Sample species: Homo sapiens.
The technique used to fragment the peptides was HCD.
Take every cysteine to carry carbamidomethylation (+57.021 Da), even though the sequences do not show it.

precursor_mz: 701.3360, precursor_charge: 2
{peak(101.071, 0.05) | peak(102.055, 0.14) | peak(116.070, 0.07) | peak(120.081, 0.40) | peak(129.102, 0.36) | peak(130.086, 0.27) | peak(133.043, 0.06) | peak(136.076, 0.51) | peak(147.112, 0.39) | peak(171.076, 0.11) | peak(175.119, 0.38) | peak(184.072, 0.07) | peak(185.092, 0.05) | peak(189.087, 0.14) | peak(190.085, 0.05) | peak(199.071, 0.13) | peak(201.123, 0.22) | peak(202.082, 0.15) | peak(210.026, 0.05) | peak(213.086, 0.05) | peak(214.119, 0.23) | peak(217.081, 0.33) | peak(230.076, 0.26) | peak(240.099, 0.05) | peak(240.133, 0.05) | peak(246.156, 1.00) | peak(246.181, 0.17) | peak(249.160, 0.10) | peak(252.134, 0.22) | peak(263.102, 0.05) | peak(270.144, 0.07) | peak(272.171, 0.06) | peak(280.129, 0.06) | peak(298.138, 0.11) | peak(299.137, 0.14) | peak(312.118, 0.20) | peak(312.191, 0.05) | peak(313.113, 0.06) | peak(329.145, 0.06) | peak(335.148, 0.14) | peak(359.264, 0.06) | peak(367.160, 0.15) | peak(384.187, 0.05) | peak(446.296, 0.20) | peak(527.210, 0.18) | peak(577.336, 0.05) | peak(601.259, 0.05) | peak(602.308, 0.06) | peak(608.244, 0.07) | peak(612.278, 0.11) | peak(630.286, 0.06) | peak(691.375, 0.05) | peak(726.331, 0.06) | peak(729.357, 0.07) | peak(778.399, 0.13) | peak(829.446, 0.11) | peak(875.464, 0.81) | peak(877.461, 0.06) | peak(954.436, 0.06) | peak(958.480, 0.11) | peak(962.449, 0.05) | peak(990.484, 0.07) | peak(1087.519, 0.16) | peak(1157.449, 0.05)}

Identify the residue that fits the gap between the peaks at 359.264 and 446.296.
The residue matching the gap of 87.032 is serine (S), residue mass 87.032.

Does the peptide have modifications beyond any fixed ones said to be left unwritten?
Yes, report cyclisation to pyroglutamate on the N-terminus.

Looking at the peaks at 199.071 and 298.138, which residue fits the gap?
The separation is 99.067, consistent with valine (V) at residue mass 99.068.

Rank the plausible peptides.
(pyro)-QSVNDPSNMSLVK (confidence 0.99)

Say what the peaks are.
y8 at 875.464; y1 at 147.112; y1-H2O at 129.102; y1-NH3 at 130.086; y4 at 446.296; b5 at 527.210; y2 at 246.181; y10-NH3 at 1087.519; int. PSN at 299.137; b2 at 199.071; a2 at 171.076; b3 at 298.138; a3 at 270.144; y9 at 990.484; int. PSNMSL at 630.286; y3 at 359.264; b3-H2O at 280.129; y11 2+ at 602.308; int. VND at 329.145; y6 at 691.375; y5 at 577.336; Imm-Q at 101.071

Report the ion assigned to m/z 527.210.
m/z 527.210 = b5; the first 5 residues (QSVND), charge 1+.

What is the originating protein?
Gamma-aminobutyric acid receptor subunit beta-2 (GABRB2, P47870), residues 25 to 37.